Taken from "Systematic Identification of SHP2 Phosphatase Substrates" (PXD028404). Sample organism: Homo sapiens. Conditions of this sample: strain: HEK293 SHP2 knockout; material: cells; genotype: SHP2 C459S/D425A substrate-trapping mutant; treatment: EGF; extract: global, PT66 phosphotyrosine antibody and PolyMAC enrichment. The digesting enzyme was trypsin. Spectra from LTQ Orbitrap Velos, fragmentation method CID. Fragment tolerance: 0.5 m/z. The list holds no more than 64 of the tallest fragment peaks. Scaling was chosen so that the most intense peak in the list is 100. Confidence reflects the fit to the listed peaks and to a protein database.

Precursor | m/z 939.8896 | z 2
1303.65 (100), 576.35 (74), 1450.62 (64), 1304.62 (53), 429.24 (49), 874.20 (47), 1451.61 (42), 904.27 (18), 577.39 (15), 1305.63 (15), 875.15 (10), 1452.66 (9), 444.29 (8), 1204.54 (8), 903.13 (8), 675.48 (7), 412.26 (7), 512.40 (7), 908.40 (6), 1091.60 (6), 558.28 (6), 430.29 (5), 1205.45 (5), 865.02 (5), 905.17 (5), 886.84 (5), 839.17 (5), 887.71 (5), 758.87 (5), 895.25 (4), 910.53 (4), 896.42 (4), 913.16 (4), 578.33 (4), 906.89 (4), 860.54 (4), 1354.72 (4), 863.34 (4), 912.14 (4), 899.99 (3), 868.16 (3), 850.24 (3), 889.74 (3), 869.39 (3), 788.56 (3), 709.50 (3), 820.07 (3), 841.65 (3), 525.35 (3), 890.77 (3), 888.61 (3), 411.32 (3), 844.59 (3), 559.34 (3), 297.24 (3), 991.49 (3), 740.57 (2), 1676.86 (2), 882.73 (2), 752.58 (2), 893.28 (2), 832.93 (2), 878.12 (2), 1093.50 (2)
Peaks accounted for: 429.24 y4 | 576.35 y5 | 675.48 y6 | 788.56 y7 | 1354.72 y11 | 820.07 y14++ | 525.35 b5 | 1091.60 b9 | 1204.54 b10 | 1303.65 b11 | 1450.62 b12 | 874.20 b15++ | 411.32 y4-H2O | 412.26 y4-NH3 | 558.28 y5-H2O | 430.29 y4 isotope | 577.39 y5 isotope | 1205.45 b10 isotope | 1304.62 b11 isotope | 1451.61 b12 isotope
Call: [-17.0265]-QEGQVGHY[+79.9663]ELVM[+15.9949]PQAN - 0.90
Modifications: cyclisation to pyroglutamate on the N-terminus, phosphorylation on Y8 and oxidation on M12
Chemical formula: C77H116N21O30PS
Calculated monoisotopic mass: 1877.7655 Da
Matched intensity: 71%
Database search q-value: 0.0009
Protein match: NF-kappa-B-repressing factor (NKRF, O15226)
Order not shown by the fragments: Q1-E2, G3-V5, G6-E9, P13-A15